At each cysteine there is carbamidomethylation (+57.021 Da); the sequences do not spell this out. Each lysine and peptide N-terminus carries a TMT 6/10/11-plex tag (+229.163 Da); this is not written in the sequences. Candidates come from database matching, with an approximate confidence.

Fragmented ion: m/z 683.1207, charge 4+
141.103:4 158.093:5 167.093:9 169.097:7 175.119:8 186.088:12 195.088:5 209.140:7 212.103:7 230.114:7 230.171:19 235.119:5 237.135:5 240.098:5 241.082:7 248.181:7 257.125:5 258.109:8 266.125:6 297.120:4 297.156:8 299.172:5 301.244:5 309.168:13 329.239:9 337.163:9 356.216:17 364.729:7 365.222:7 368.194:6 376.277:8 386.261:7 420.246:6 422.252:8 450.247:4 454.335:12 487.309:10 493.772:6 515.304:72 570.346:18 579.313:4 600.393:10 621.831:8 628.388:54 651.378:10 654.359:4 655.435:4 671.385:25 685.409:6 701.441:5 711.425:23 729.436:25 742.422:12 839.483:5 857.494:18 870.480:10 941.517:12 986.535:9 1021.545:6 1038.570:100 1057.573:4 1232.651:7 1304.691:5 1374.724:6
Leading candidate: VGELTQEANALAAGHPAQAPAINTR
Confidence: 99%
Modified residues: only the fixed ones
Formula: C114[13C]4H194N35[15N]O38
Monoisotopic mass: 2728.4459 Da
Backbone bonds with an ion: 16 of 24
Measured neutral mass: 2728.454 Da
Fragment ions: 175.12 is y1+ | 671.39 is y6+ | 742.42 is y7+ | 870.48 is y8+ | 941.52 is y9+ | 1038.57 is y10+ | 1232.65 is y12+ | 1374.72 is y14+ | 329.24 is b1+ | 386.26 is b2+ | 515.30 is b3+ | 628.39 is b4+ | 729.44 is b5+ | 857.49 is b6+ | 986.54 is b7+ | 1057.57 is b8+ | 158.09 is y1-NH3+ | 654.36 is y6-NH3+ | 1021.55 is y10-NH3+ | 579.31 is y11-H2O++ | 711.43 is b5-H2O+ | 839.48 is b6-H2O+ | 301.24 is a1+ | 487.31 is a3+ | 600.39 is a4+ | 701.44 is a5+ | 141.10 is int(PA-CO) | 167.09 is int(GH-CO) | 169.10 is int(PA) | 186.09 is int(AN) | 195.09 is int(GH) | 212.10 is int(TQ-H2O) | 230.11 is int(TQ) | 235.12 is int(HP) | 240.10 is int(QE-H2O) | 257.13 is int(ANA) | 258.11 is int(QE) | 266.13 is int(AGH) | 297.16 is int(PAQ) | 299.17 is int(NAL) | 337.16 is int(AAGH) | 368.19 is int(PAQA) | 230.17 is intact tag

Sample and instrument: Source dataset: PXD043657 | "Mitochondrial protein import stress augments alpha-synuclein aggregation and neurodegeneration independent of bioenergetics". The specimen is from Mus musculus. Sample conditions: material: spinal cord, Triton X-100 insoluble fraction; extract: 0.5% Triton X-100 insoluble fraction. The proteins were cleaved with trypsin. What were the spectra measured on? Orbitrap Fusion Lumos.